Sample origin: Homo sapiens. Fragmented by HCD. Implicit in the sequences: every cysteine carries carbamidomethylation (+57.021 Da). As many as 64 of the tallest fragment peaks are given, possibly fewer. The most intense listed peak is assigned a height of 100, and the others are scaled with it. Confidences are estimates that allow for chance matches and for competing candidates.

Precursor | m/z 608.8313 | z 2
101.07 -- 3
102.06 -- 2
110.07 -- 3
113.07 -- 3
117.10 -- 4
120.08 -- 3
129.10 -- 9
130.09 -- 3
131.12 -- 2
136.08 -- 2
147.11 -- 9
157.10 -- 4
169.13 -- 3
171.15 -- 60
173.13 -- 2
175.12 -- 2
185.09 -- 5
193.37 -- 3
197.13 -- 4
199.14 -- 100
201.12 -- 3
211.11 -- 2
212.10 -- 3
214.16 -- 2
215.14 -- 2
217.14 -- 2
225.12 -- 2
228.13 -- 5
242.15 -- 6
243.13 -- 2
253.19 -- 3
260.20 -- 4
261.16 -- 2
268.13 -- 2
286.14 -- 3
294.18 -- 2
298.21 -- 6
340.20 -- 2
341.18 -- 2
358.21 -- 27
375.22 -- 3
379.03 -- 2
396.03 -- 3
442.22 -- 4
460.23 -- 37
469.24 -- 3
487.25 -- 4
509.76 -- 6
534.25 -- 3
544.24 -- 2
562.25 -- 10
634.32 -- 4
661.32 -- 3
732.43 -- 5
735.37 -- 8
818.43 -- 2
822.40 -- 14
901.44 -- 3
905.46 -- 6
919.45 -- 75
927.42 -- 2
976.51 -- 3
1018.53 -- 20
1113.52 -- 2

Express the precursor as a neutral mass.
(m/z − 1.00728) × 2 = 1215.648 Da.

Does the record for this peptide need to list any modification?
No, none to report.

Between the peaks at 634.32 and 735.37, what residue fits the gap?
The gap amounts to 101.05; the matching residue is threonine (T) at residue mass 101.05.

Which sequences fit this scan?
VVVPSTFEPNK
Chance of being right: 99%

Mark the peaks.
- E immonium, 102.06
- F immonium, 120.08
- y1-H2O, 129.10
- y1-NH3, 130.09
- y1, 147.11
- PS-CO internal, 157.10
- VP-CO internal, 169.13
- a2, 171.15
- PS internal, 185.09
- VP internal, 197.13
- b2, 199.14
- PN internal, 212.10
- y2, 261.16
- PST-H2O internal, 268.13
- PST internal, 286.14
- b3, 298.21
- y3-H2O, 340.20
- y3-NH3, 341.18
- y3, 358.21
- y8++, 460.23
- y4-H2O, 469.24
- y4, 487.25
- y9++, 509.76
- PSTFE internal, 562.25
- y5, 634.32
- y6, 735.37
- y7, 822.40
- y8-H2O, 901.44
- y8, 919.45
- y9, 1018.53

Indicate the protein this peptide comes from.
Calpain-1 catalytic subunit (CAPN1, P07384), residues 495 to 505.

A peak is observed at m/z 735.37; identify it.
m/z 735.37 is assigned as y6, that is, the last 6 residues (TFEPNK), charge 1+.

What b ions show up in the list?
b2 and b3.